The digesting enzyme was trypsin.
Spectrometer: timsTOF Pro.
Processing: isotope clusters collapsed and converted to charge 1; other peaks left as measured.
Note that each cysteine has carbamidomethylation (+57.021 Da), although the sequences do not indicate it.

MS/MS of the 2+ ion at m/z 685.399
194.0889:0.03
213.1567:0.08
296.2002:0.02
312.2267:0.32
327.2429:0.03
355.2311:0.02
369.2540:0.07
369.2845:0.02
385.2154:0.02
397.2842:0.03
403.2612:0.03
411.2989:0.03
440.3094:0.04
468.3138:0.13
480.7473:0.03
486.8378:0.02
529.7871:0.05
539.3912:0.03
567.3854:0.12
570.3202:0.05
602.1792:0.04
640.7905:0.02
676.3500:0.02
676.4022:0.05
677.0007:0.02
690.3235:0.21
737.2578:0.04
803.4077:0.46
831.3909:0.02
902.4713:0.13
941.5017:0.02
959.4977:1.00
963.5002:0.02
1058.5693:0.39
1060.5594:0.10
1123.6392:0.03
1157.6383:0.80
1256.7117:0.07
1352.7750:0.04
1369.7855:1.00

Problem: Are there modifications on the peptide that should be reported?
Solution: No modifications to list.

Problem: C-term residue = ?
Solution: Residue: lysine (K).

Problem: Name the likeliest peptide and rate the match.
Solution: IVVVGVISSMHTK
Assignment confidence: 99%

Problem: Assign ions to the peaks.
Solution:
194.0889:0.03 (?)
213.1567:0.08 (b2)
296.2002:0.02 (?)
312.2267:0.32 (b3)
327.2429:0.03 (?)
355.2311:0.02 (int(VVVG))
369.2540:0.07 (?)
369.2845:0.02 (?)
385.2154:0.02 (y3)
397.2842:0.03 (?)
403.2612:0.03 (?)
411.2989:0.03 (b4)
440.3094:0.04 (?)
468.3138:0.13 (b5)
480.7473:0.03 (?)
486.8378:0.02 (?)
529.7871:0.05 (y10++)
539.3912:0.03 (a6)
567.3854:0.12 (b6)
570.3202:0.05 (y11-H2O++)
602.1792:0.04 (?)
640.7905:0.02 (?)
676.3500:0.02 (?)
676.4022:0.05 (precursor-H2O++)
677.0007:0.02 (?)
690.3235:0.21 (y6)
737.2578:0.04 (?)
803.4077:0.46 (y7)
831.3909:0.02 (?)
902.4713:0.13 (y8)
941.5017:0.02 (y9-H2O)
959.4977:1.00 (y9)
963.5002:0.02 (?)
1058.5693:0.39 (y10)
1060.5594:0.10 (?)
1123.6392:0.03 (?)
1157.6383:0.80 (y11)
1256.7117:0.07 (y12)
1352.7750:0.04 (?)
1369.7855:1.00 (precursor)

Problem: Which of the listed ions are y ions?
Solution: y3, y6, y7, y8, y9, y10, y11 and y12.